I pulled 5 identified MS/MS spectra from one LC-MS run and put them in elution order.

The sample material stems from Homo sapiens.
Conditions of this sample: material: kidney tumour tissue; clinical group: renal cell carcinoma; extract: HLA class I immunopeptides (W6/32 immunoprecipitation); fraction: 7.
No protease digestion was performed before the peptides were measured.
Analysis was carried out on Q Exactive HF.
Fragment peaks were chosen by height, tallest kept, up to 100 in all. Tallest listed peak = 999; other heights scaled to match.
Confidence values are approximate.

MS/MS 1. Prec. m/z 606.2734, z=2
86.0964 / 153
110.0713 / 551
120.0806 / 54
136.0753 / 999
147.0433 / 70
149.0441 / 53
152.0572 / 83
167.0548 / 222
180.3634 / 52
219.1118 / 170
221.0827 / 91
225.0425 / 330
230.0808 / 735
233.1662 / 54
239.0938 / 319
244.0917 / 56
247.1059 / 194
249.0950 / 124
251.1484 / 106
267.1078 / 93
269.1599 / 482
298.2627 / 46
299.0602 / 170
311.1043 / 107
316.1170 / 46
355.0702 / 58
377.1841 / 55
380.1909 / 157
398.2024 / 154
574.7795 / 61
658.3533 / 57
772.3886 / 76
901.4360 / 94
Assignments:
  269.1599 y2+ +HL
  398.2024 y3+ +E
  658.3533 y5+ +FI
  772.3886 y6+ +N
  901.4360 y7+ +E
  311.1043 b2+ +YM(ox)
  251.1484 y2-H2O+
  380.1909 y3-H2O+
  247.1059 b2-CH4SO+
  244.0917 int. EN
  249.0950 int. EH-H2O
  267.1078 int. EH
  86.0964 imm(L/I)
  110.0713 imm(H)
  120.0806 imm(F)
  136.0753 imm(Y)
Top hit: YM(ox)ENFIEHL
Posterior probability: 0.95
Alternatives: none in contention
Precursor error: -0.5 ppm | Cleavages seen: 5 of 8 | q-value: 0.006 | Precursor neutral mass: 1210.532 Da | Stretches of unproven order: Y1-M2, F5-I6, H8-L9

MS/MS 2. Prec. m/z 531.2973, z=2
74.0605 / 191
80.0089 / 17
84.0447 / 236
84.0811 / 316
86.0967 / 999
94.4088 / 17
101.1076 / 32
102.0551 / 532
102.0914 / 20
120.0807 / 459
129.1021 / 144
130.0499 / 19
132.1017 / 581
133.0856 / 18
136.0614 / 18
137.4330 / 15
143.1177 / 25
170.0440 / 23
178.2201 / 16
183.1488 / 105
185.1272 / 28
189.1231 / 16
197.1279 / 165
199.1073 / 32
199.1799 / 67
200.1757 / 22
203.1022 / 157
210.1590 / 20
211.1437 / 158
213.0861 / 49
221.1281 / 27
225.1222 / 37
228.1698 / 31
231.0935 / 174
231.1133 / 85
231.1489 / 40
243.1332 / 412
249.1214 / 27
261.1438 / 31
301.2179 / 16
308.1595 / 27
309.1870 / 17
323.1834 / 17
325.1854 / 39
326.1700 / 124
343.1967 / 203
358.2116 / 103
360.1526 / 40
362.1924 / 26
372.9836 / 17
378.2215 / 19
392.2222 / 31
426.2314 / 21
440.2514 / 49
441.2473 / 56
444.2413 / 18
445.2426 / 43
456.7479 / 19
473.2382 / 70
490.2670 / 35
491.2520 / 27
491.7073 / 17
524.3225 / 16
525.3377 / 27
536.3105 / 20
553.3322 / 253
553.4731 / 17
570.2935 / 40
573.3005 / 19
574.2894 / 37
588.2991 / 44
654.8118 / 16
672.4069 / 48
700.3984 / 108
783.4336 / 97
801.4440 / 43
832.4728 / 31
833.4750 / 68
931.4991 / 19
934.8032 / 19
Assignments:
  132.1017 y1+ +L
  261.1438 y2+ +E
  362.1924 y3+ +T
  228.1698 b2+ +KV
  343.1967 b3+ +D
  440.2514 b4+ +P
  553.3322 b5+ +L
  700.3984 b6+ +F
  801.4440 b7+ +T
  243.1332 y2-H2O+
  491.2520 y4-H2O+
  210.1590 b2-H2O+
  211.1437 b2-NH3+
  325.1854 b3-H2O+
  326.1700 b3-NH3+
  536.3105 b5-NH3+
  783.4336 b7-H2O+
  392.2222 b7-H2O++
  456.7479 b8-H2O++
  101.1076 a1+
  200.1757 a2+
  525.3377 a5+
  672.4069 a6+
  213.0861 int. DP
  221.1281 int. FT-CO
  231.1133 int. FT-H2O
  249.1214 int. FT
  358.2116 int. PLF
  473.2382 int. DPLF
  588.2991 int. PLFTE
  74.0605 imm(T)
  84.0447 imm(E-H2O)
  84.0811 imm(K-NH3)
  86.0967 imm(L/I)
  102.0551 imm(E)
  120.0807 imm(F)
Top hit: KVDPLFTEL
Posterior probability: 0.98
Alternatives: none in contention
Precursor error: -0.4 ppm | Cleavages seen: 7 of 8 | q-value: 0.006 | Precursor neutral mass: 1060.580 Da | Stretches of unproven order: K1-V2

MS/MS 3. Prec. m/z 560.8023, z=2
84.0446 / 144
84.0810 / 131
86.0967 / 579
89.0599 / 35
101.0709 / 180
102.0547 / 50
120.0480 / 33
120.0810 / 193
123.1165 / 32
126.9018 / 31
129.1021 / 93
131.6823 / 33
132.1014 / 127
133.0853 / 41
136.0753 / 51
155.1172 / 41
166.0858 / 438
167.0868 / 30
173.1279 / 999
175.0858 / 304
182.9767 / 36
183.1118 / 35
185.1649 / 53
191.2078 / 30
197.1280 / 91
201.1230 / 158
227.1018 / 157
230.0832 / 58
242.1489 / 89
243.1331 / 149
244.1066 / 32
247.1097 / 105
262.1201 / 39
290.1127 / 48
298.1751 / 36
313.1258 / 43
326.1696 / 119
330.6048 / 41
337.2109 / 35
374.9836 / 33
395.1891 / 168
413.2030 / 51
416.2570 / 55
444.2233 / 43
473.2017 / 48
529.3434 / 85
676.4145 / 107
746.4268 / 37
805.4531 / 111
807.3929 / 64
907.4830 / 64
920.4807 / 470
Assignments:
  132.1014 y1+ +L
  416.2570 y3+ +QR
  529.3434 y4+ +L
  676.4145 y5+ +F
  805.4531 y6+ +E
  920.4807 y7+ +D
  201.1230 b2+ +TV
  183.1118 b2-H2O+
  173.1279 a2+
  242.1489 int. LQ
  84.0446 imm(E-H2O)
  86.0967 imm(L/I)
  101.0709 imm(Q)
  102.0547 imm(E)
  120.0810 imm(F)
Top hit: TVDEFLQRL
Posterior probability: 0.95
Alternatives: none in contention
Precursor error: -2.1 ppm | Cleavages seen: 6 of 8 | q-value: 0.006 | Precursor neutral mass: 1119.590 Da | Stretches of unproven order: T1-V2, Q7-R8

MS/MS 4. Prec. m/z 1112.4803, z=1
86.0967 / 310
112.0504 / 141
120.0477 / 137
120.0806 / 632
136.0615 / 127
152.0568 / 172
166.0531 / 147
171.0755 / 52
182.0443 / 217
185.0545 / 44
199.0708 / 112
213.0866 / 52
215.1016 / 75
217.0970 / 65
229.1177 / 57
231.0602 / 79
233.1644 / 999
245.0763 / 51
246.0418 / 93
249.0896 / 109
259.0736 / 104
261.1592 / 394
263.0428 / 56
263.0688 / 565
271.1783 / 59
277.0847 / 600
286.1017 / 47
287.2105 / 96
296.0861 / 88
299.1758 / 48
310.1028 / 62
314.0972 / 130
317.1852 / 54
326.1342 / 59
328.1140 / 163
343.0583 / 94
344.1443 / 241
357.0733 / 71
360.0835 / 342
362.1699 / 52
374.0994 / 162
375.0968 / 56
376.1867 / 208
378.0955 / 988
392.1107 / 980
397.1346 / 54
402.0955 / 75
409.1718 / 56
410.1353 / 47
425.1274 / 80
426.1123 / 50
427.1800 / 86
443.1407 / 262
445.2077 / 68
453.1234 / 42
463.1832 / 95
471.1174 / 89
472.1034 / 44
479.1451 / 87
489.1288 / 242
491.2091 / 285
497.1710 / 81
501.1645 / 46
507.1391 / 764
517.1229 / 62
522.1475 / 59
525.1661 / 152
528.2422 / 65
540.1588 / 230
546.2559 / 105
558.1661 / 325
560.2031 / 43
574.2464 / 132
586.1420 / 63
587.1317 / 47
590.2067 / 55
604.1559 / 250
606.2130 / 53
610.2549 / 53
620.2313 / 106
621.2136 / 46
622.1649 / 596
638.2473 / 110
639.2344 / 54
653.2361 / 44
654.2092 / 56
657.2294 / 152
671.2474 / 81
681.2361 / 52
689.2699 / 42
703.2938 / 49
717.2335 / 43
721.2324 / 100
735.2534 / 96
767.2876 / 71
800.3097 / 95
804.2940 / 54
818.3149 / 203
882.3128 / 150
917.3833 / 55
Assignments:
  261.1592 b2+ +FI
  376.1867 b3+ +D
  491.2091 b4+ +D
  638.2473 b5+ +M(ox)
  767.2876 b6+ +E
  882.3128 b7+ +D
  574.2464 b5-CH4SO+
  620.2313 b5-H2O+
  703.2938 b6-CH4SO+
  818.3149 b7-CH4SO+
  917.3833 b8-CH4SO+
  233.1644 a2+
  610.2549 a5+
  344.1443 int. IDD
  374.0994 int. DM(ox)E-H2O
  378.0955 int. DDM(ox)
  392.1107 int. DM(ox)E
  507.1391 int. DDM(ox)E
  86.0967 imm(L/I)
  120.0806 imm(F)
Top hit: FIDDM(ox)EDVL
Posterior probability: 0.99
Alternatives: none in contention
Precursor error: -1.2 ppm | Cleavages seen: 6 of 8 | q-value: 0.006 | Precursor neutral mass: 1111.473 Da | Stretches of unproven order: F1-I2, V8-L9

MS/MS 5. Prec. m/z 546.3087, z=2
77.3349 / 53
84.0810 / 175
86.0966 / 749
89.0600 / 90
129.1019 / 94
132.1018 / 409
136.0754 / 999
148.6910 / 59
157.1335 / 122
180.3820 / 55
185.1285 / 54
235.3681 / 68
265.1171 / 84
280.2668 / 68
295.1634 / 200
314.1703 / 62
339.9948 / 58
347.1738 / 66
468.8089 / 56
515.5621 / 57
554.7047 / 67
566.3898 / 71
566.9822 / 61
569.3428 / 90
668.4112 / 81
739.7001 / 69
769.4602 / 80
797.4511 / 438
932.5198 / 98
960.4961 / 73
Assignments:
  132.1018 y1+ +L
  295.1634 y2+ +Y
  185.1285 b2+ +AL
  569.3428 b5+ +DRI
  668.4112 b6+ +V
  797.4511 b7+ +E
  960.4961 b8+ +Y
  157.1335 a2+
  769.4602 a7+
  932.5198 a8+
  86.0966 imm(L/I)
  136.0754 imm(Y)
Top hit: ALDRIVEYL
Posterior probability: 0.85
Alternatives: none in contention
Precursor error: +0.5 ppm | Cleavages seen: 5 of 8 | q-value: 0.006 | Precursor neutral mass: 1090.603 Da | Stretches of unproven order: A1-L2, D3-I5